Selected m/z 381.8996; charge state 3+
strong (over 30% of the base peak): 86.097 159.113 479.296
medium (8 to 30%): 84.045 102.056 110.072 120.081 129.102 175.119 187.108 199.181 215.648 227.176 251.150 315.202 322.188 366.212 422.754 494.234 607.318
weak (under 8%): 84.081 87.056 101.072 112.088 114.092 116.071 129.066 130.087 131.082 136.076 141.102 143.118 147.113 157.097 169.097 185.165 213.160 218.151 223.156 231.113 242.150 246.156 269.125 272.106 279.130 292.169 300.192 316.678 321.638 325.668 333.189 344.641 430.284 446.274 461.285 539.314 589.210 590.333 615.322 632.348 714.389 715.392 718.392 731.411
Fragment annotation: y1+ +R 175.12; y3++ +VR 215.65; y5+ +SD 632.35; y5++ 316.68; y6+ +V 731.41; y6++ 366.21; y7++ +L 422.75; y8++ +L 479.30; b2+ +SV 187.11; b3+ +L 300.19; y5-NH3+ 615.32; b2-H2O+ 169.10; a2+ 159.11; int(VL-CO) 185.17; int(LL-CO) 199.18; int(VL) 213.16; int(LL) 227.18; L/I immonium 86.10; R-NH3 immonium 112.09
Leading candidate: SVLLVSDVRR, 99%
Formula: C49H90N16O15; Monoisotopic mass: 1142.6772 Da; Backbone bonds with an ion: 6 of 9; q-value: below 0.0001; Source protein: DUF2948 family protein (Pden_1960, A1B3F8); Protein's organism: Paracoccus denitrificans; Stretches of unproven order: S1-V2, S6-D7, V8-R9

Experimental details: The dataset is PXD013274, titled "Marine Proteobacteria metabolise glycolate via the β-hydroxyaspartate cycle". Organism of origin: Paracoccus denitrificans PD1222. The sample: strain: PD1222; material: cells; time: mid-exponential phase; extract: SDS lysate, tryptic peptides (SP3). Digestion: trypsin. Data were collected on Q Exactive.